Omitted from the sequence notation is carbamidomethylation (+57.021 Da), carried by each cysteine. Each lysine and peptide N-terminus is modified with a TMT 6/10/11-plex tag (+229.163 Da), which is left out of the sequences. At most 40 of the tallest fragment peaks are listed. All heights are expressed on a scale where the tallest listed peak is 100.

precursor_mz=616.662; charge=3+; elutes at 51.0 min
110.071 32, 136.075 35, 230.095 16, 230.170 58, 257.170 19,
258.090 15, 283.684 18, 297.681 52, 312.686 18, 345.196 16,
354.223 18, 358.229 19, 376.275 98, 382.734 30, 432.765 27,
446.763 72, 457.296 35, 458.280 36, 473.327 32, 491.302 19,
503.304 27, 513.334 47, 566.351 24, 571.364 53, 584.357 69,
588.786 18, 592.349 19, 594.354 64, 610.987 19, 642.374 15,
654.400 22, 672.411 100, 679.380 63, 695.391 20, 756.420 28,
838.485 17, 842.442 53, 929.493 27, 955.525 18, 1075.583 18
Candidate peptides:
1) DLLTPCYNEHK - 99%
Bond coverage: 9 of 10; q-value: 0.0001; Protein: Beta-hexosaminidase subunit beta (HEXB, P49614); Position in protein: 278-288; Precursor neutral mass: 1846.964 Da; Residues whose order the peaks leave open: P5-C6
Peak annotations: 376.28 -> y1, 513.33 -> y2, 257.17 -> y2²⁺, 642.37 -> y3, 756.42 -> y4, 588.79 -> y7²⁺, 345.20 -> b1, 458.28 -> b2, 571.36 -> b3, 672.41 -> b4, 929.49 -> b6, 312.69 -> y3-H2O²⁺, 654.40 -> b4-H2O, 610.99 -> precursor-NH3³⁺, 230.10 -> int PC-CO, 258.09 -> int PC, 110.07 -> immonium H, 136.08 -> immonium Y, 230.17 -> intact tag

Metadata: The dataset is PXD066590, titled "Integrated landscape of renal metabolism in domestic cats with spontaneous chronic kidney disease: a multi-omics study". Sample source (organism): Felis catus. Sample details: material: kidney medulla. Proteins were cut into peptides with trypsin. MS/MS acquired on Orbitrap Fusion Lumos.